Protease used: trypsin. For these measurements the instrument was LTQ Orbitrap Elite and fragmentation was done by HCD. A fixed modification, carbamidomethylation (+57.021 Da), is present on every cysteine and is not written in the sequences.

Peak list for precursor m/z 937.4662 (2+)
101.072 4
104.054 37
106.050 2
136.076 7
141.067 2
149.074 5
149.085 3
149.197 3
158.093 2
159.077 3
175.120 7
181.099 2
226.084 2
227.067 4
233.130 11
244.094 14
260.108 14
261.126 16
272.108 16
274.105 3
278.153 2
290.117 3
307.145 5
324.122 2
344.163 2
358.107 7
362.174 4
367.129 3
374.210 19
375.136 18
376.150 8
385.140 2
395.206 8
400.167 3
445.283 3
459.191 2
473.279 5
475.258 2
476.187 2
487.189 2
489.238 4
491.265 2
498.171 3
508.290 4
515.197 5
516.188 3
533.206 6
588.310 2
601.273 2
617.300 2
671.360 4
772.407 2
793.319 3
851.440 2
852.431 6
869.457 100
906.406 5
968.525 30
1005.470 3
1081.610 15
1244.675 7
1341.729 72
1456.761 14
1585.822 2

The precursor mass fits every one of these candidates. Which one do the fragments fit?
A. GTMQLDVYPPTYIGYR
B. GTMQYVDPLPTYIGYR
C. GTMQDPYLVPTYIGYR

C, peptide GTMQDPYLVPTYIGYR.

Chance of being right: 99%
Interpreted peaks:
y7+	869.457
y11+	1341.729
immonium M	104.054
y8+	968.525
int PYL	374.210
int MQD	375.136
int PY	261.126
b3-H2O+	272.108
y9+	1081.610
int QD	244.094
y12+	1456.761
int MQ	260.108
int PY-CO	233.130
y3+	395.206
int DPY	376.150
immonium Y	136.076
y10+	1244.675
y1+	175.120
y7-NH3+	852.431
b5+	533.206
int PYLV	473.279
b5-H2O+	515.197
b8+	906.406
immonium Q	101.072
y4+	508.290
int PTY	362.174
y5+	671.360
int DPYL	489.238
b7+	793.319
b2+	159.077
b3+	290.117
b4-H2O+	400.167
b9+	1005.470
int PTYI	475.258
b2-H2O+	141.067
y6+	772.407
int PTY-H2O	344.163
y4-NH3+	491.265
y1-NH3+	158.093
int TMQD	476.187
y7-H2O+	851.440